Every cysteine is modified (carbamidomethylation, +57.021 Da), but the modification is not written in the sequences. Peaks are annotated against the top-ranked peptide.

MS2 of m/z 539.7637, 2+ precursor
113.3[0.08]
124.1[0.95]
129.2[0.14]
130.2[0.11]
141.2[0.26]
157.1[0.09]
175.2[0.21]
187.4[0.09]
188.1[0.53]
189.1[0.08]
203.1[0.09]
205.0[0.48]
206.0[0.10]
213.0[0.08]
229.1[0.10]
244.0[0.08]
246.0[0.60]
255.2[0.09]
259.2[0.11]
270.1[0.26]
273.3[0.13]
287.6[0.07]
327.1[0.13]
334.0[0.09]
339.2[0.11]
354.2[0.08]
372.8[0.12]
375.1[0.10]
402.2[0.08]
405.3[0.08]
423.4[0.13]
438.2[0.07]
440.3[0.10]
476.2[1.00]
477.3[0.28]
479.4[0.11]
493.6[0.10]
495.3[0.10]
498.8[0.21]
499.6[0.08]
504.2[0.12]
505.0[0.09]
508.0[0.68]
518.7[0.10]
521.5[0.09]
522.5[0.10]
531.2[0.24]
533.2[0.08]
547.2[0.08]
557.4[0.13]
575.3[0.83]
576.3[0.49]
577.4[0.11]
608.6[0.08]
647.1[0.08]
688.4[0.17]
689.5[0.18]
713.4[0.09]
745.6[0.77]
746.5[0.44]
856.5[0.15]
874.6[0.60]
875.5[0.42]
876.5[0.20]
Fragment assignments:
mz,ion
157.1,y1-H2O
175.2,y1
205.0,b2
229.1,y2-NH3
246.0,y2
334.0,b3
375.1,y3
476.2,y4
477.3,y4 M+1
504.2,b5
575.3,y5
688.4,y6
745.6,y7
746.5,y7 M+1
856.5,y8-H2O
874.6,y8
875.5,y8 M+1
Potential peptides: {"GM(ox)EGLVTEAR": "99%"}
Mods: oxidation on M2 | Monoisotopic mass: 1077.5125 Da | Precursor error: +0.4 ppm | Intensity explained: 46% | Residues the ladder does not order: G1-M2

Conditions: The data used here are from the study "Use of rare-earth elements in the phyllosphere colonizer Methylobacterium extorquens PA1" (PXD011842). This one is from Methylorubrum extorquens PA1. Experimental condition: strain: PA1; material: bacterial cells; setting: in planta (Arabidopsis thaliana phyllosphere). Proteolysis: trypsin. Spectra from Orbitrap Fusion, fragmentation method HCD. Fragment masses are of low resolution, good to about 0.5 m/z.